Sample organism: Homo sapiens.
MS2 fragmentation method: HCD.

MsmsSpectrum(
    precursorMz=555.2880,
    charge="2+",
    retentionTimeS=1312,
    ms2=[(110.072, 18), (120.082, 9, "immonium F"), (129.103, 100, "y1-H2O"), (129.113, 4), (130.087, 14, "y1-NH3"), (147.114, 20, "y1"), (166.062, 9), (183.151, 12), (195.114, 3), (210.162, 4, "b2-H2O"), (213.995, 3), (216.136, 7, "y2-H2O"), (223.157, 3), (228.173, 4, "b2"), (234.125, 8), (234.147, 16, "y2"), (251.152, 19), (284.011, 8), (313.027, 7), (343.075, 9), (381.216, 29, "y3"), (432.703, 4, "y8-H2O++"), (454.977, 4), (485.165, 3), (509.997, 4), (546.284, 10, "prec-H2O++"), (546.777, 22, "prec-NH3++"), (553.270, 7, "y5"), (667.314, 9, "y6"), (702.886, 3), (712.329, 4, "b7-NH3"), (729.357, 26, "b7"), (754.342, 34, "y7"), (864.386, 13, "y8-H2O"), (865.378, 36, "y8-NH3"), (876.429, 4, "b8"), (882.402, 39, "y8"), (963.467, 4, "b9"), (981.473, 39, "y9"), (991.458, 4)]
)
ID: KVQSNGDFSK, probability 99%
Modifications: none | Explained intensity: 79% | Precursor neutral mass: 1108.561 Da